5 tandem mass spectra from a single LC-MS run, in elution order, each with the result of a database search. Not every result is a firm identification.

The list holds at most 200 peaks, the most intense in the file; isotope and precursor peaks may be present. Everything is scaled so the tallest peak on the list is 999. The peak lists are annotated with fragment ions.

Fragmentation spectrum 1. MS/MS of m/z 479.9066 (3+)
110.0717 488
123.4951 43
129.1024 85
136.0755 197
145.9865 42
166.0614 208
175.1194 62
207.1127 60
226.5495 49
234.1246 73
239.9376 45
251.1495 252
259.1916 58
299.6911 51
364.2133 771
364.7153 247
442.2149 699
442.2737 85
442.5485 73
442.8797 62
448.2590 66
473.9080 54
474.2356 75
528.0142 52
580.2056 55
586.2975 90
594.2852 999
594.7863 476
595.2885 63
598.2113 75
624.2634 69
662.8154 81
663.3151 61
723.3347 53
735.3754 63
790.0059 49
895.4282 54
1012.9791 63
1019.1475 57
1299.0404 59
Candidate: unknown

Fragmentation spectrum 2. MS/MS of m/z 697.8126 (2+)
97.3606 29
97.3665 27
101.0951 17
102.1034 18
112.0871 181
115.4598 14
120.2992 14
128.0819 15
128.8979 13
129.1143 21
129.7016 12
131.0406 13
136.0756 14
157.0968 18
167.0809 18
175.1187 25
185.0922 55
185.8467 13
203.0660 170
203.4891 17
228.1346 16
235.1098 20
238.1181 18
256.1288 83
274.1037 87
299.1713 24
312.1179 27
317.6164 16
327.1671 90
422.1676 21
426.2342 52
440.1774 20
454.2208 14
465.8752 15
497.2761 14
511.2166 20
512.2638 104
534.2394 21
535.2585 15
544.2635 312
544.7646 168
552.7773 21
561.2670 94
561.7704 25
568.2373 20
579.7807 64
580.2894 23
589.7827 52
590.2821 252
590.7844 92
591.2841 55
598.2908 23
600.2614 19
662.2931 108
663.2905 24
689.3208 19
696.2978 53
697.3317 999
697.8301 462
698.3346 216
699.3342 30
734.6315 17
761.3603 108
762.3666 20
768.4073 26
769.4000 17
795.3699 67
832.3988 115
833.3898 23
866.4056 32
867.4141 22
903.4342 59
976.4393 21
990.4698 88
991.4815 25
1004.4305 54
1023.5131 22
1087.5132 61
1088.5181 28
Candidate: no confident match

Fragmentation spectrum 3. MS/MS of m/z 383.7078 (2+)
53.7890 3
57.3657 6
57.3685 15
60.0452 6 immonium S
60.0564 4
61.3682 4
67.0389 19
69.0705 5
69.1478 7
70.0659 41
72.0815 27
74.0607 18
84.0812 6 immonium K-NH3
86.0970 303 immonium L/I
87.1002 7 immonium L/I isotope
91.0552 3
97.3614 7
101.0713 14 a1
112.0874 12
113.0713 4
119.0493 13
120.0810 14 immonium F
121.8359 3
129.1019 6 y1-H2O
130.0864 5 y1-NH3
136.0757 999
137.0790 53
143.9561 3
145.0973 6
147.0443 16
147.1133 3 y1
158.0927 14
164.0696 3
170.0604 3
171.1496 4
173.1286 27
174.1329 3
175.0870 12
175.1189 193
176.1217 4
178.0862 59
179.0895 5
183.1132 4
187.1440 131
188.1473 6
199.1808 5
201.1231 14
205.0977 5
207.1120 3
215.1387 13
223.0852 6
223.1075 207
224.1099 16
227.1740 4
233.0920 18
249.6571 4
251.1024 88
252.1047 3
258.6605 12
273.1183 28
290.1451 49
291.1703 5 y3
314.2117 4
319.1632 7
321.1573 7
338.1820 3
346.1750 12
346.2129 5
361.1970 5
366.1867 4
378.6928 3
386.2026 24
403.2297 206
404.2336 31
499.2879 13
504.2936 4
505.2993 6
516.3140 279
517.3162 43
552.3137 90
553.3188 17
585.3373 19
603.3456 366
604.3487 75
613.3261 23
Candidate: QFISSGK
Confidence: very low

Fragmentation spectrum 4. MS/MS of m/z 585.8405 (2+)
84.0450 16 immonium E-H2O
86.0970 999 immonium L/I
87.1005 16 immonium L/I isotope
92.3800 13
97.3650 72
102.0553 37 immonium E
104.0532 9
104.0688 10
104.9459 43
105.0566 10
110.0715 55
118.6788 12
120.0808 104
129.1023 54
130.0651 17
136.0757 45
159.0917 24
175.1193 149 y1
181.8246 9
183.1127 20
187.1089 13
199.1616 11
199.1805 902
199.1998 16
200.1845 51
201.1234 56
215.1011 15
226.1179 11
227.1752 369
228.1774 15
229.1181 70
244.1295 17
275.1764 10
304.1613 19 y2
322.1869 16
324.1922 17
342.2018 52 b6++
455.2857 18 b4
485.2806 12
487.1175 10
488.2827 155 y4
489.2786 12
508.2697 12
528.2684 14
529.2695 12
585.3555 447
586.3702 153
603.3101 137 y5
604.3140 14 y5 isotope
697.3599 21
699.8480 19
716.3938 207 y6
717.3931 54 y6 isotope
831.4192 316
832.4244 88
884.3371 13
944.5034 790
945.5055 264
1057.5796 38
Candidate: ARARLDLAER
Confidence: medium

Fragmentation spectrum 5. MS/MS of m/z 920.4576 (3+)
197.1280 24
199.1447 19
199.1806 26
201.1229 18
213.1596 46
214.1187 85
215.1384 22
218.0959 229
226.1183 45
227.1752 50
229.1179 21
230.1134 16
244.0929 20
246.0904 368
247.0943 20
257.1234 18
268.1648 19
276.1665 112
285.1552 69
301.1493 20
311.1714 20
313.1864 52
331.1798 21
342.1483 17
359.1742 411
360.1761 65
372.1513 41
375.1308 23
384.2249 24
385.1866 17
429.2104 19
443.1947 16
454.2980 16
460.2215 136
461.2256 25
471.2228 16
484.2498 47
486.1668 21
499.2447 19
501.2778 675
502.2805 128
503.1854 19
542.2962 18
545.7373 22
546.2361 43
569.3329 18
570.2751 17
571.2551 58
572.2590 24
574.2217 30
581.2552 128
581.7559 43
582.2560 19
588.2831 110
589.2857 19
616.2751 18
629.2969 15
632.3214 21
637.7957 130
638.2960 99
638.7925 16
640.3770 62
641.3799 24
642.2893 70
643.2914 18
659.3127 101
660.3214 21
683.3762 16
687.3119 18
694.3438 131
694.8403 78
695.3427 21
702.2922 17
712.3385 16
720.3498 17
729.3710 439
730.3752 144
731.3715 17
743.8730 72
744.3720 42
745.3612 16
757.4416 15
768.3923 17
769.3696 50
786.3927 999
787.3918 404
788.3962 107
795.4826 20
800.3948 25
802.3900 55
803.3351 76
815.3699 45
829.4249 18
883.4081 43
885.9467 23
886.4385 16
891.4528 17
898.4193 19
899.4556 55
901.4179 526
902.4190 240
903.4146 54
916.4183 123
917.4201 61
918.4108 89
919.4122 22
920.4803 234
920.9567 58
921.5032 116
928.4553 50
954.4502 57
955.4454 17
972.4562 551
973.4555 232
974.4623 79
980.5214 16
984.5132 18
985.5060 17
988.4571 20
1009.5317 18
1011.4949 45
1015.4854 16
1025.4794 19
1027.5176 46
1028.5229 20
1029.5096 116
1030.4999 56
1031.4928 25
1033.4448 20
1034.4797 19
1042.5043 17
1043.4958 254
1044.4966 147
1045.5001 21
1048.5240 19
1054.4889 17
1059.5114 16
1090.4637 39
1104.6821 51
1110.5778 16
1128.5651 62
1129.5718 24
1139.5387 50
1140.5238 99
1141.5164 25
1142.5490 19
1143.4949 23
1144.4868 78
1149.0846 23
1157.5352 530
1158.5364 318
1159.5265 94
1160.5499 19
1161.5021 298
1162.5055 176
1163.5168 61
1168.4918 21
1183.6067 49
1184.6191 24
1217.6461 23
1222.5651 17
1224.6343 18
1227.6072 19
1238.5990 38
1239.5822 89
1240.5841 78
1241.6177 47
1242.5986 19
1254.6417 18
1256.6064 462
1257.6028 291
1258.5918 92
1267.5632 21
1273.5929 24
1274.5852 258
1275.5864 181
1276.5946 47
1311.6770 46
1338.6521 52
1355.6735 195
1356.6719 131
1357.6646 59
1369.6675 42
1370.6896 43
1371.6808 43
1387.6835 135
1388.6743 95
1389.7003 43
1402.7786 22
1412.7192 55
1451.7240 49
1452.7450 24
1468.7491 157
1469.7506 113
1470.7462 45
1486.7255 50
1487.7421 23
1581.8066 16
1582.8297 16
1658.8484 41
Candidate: not identified

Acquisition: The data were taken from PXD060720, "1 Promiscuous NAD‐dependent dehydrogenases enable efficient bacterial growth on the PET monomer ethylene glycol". The origin of the sample is Paracoccus denitrificans SD1. Recorded for this sample: material: cells. Proteolysis was carried out with trypsin. The instrument was Orbitrap Exploris 480, and the fragmentation method was HCD.